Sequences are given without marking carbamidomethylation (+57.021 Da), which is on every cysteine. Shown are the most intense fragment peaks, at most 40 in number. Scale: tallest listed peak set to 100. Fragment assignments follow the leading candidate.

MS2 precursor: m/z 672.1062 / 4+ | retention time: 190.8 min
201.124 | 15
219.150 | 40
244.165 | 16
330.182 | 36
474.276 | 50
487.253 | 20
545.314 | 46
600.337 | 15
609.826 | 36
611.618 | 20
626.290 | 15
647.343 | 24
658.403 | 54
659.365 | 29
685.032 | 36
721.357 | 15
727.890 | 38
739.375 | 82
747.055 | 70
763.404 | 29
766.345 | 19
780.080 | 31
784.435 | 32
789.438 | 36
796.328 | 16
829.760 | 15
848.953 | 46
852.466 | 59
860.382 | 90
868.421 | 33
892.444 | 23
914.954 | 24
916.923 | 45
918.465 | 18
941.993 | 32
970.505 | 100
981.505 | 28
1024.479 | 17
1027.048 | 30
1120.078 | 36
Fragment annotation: 609.826 [y10 2+]; 659.365 [y11 2+ +V]; 727.890 [y12 2+ +H]; 784.435 [y13 2+ +L]; 848.953 [y14 2+ +E]; 941.993 [y15 2+ +W]; 970.505 [y16 2+ +G]; 647.343 [y16 3+]; 1027.048 [y17 2+ +L]; 685.032 [y17 3+]; 1120.078 [y19 2+ +GE]; 747.055 [y19 3+]; 780.080 [y20 3+ +V]; 201.124 [b2 +LS]; 330.182 [b3-H2O]
Sequences that fit: {"LSFVGELGWELHVPRASCLPVYR": 0.99}
PTMs: only the fixed ones | Molecular formula: C124H189N33O32S | Monoisotopic mass: 2684.3897 Da | Backbone bonds with an ion: 11 of 22 | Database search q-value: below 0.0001 | Order not shown by the fragments: L1-S2, G5-E6, P14-R23
Apparently also in the isolation window: KAGFSETFLNEMIAPVMK/3 at m/z 671.68, with 474.276 [y4]; 545.314 [y5]; 721.357 [b7]; 789.438 [y7]; 868.421 [b8]; 981.505 [b9]

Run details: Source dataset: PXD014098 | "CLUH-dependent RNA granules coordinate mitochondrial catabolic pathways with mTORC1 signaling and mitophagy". Sample origin: Mus musculus. Sample details: material: primary hepatocytes; genotype: liver-specific Cluh knockout. Proteolytic enzyme: trypsin. Tandem mass spectra were obtained on Q Exactive by means of HCD fragmentation.